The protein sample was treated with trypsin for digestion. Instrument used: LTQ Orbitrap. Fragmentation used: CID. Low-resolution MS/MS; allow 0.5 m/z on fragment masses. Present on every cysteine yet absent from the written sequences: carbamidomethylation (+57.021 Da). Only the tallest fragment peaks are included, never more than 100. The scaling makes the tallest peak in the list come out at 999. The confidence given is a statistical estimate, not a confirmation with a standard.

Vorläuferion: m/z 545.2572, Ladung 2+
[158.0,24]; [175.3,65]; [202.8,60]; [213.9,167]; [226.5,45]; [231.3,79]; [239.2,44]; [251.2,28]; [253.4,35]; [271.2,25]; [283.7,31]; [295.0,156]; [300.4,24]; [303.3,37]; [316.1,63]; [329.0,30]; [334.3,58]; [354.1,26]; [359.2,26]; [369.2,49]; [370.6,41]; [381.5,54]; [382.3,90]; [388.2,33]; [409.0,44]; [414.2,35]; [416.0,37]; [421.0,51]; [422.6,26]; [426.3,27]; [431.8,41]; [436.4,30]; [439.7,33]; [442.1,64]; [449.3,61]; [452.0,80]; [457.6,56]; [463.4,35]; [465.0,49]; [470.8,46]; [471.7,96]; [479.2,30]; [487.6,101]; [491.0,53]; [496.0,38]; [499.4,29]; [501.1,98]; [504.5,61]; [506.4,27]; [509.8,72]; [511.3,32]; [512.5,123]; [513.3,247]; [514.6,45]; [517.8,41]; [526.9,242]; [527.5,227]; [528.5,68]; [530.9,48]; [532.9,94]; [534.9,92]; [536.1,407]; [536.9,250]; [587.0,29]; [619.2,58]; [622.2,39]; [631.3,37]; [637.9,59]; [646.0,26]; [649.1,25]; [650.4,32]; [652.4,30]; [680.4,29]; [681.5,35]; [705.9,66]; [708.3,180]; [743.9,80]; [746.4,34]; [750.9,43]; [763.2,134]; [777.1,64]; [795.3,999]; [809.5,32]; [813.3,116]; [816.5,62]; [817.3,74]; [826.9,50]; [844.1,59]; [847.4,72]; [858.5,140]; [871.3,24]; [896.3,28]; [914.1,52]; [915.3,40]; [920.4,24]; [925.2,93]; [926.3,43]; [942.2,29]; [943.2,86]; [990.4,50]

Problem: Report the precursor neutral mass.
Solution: 1088.500 Da, calculated as (m/z − 1.00728) × 2.

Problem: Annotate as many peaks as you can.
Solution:
409.0: y3
708.3: y6
795.3: y7
471.7: y8 2+
295.0: b2
943.2: b8
421.0: b4-H2O
534.9: b5-H2O
925.2: b8-H2O or y8-NH3
536.1: parent-H2O 2+

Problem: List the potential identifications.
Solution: FM[Oxidation]SGNQYVK (99%)

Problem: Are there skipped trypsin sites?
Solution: No, none.

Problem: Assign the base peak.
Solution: The peak at m/z 795.3 is y7: the last 7 residues (SGNQYVK), charge 1+.

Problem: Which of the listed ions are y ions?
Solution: y3, y6, y7 and y8.

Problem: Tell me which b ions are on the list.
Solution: b2 and b8.